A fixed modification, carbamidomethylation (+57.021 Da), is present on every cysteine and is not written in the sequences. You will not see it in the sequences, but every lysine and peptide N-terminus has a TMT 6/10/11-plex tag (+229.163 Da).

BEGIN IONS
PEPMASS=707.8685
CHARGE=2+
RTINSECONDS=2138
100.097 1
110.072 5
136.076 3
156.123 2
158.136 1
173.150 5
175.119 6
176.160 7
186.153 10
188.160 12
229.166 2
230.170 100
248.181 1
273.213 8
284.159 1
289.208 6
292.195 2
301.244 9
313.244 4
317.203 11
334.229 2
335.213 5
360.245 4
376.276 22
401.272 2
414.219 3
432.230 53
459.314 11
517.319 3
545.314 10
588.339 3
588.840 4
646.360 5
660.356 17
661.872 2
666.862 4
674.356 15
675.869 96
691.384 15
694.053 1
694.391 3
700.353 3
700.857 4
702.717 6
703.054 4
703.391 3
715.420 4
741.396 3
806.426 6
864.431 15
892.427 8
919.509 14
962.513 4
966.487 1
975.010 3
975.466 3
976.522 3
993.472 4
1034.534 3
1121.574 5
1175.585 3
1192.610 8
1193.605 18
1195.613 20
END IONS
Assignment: EVSEAM[Oxidation]M[Oxidation]K (90%)
Calculated mass: 1413.7249 Da
Error: -1.8 ppm
Backbone bonds with an ion: 4 of 7
Protein's organism: Mus musculus
Observed mass: 1413.722 Da
Explained peaks: 230.17 is intact tag; 675.87 is precursor-CH4SO^2; 376.28 is y1; 674.36 is b4; 864.43 is a6; 459.31 is y2-CH4SO; 545.31 is b3; 892.43 is b6; 806.43 is y5-CH4SO; 646.36 is a4; 517.32 is a3; 975.47 is b7-CH4SO

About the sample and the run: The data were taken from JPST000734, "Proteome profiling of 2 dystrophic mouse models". The sample originates from Mus musculus. Recorded for this sample: strain: C57BL/6 background; material: tibialis anterior muscle; health: mixed: healthy and Duchenne muscular dystrophy models; time: 80 weeks of age; multiplexed genotypes: wild type, mdx, mdx52 (3 mice each); fraction: IEF fraction 47. Proteins were subjected to digestion with trypsin. Instrument = Q Exactive; fragmentation = HCD.